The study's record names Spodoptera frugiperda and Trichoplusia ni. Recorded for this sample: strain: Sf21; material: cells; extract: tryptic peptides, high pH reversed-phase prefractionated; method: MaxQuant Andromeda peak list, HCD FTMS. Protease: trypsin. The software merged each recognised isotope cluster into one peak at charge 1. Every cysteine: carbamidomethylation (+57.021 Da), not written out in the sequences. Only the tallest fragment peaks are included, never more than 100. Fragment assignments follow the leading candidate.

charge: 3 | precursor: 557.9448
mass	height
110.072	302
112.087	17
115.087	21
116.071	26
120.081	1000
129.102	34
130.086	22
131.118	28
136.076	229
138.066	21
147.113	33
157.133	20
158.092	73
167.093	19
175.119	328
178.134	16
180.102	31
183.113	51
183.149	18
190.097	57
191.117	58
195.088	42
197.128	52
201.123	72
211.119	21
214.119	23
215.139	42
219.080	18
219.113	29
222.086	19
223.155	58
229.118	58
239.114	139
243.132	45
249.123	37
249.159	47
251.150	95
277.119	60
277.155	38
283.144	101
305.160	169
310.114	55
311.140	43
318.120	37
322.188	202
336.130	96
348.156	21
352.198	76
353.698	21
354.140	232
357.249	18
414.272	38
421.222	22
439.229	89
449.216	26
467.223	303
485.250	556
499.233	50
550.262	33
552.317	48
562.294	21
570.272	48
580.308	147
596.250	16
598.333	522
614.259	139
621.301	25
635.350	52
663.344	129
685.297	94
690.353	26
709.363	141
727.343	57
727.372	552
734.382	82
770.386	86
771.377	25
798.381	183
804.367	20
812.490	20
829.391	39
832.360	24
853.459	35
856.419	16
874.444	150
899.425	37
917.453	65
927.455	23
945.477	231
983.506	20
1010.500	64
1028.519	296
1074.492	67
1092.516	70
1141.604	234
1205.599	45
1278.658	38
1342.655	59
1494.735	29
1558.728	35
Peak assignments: y1 at 175.119, y2 at 322.188, y3 at 485.250, y4 at 598.333, y5 at 727.372, y6 at 874.444, y7 at 945.477, y8 at 1092.516, y9 at 1205.599, y10 at 1342.655, y12 at 1558.728, b2 at 229.118, b4 at 467.223, b5 at 580.308, b6 at 727.343, b7 at 798.381, b9 at 1074.492, y1-NH3 at 158.092, y2-NH3 at 305.160, y5-H2O at 709.363, y8-CH4SO at 1028.519, y9-CH4SO at 1141.604, y10-CH4SO at 1278.658, y12-CH4SO at 1494.735, b4-H2O at 449.216, b5-H2O at 562.294, b6-CH4SO at 663.344, b7-CH4SO at 734.382, a2 at 201.123, a4 at 439.229, a5 at 552.317, a7 at 770.386, internal-AF-CO at 191.117, internal-TH-CO at 211.119, internal-EI-CO at 215.139, internal-M(ox)A at 219.080, internal-AF at 219.113, internal-HL-CO at 223.155, internal-TH at 239.114, internal-EI at 243.132, internal-FE-CO at 249.123, internal-IY-CO at 249.159, internal-HL at 251.150, internal-FE at 277.119, internal-IY at 277.155, internal-YF-CO at 283.144, internal-YF at 311.140, internal-DTH-H2O at 336.130, internal-AFE at 348.156, internal-THL at 352.198, internal-DTH at 354.140, internal-THLM(ox) at 499.233, H immonium at 110.072, R-NH3 immonium at 112.087, F immonium at 120.081, Y immonium at 136.076
Sequences that fit:
  IDTHLM(ox)AFEIYFR (99%)
Modifications: oxidation on M6
Molecular formula: C78H114N18O21S
Monoisotopic mass: 1670.8127 Da
Precursor mass error: -0.1 ppm
Cleavages seen: 12 of 12
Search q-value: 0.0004
Observed mass: 1670.813 Da